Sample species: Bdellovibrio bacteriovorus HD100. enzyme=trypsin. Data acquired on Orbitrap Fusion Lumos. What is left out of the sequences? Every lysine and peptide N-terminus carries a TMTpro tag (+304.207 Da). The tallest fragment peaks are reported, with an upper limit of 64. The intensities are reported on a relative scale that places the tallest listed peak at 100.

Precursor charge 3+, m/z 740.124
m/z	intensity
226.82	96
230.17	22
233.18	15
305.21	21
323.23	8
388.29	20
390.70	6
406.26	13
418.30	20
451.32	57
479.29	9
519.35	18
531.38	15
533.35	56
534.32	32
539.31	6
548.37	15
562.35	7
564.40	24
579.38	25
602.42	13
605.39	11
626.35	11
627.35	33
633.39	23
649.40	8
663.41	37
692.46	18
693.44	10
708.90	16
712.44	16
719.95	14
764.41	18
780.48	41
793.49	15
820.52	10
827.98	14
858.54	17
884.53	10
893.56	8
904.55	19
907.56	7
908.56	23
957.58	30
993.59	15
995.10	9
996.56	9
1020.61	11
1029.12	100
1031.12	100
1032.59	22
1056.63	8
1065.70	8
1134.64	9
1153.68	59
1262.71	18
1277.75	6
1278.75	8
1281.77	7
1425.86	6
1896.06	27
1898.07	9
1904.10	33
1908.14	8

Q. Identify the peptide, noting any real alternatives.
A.
1. TQVKPYISELK	99%

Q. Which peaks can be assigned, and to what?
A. 305.21 whole tag; 406.26 b1; 451.32 y1; 533.35 b4^2; 534.32 b2; 562.35 y9^3; 564.40 y2; 605.39 a3; 633.39 b3; 663.41 b6^2; 693.44 y3; 719.95 b7^2; 780.48 y4; 793.49 y8^2; 827.98 b9^2; 884.53 b10^2; 893.56 y5; 1056.63 y6; 1065.70 b4; 1153.68 y7
Likely interfering peptide: LLAQQFEQHQIQK (3+, m/z 740.43): 531.38 b2; 579.38 y2; 602.42 b3; 692.46 y3; 820.52 y4; 858.54 b5; 957.58 y5; 1134.64 b7; 1262.71 b8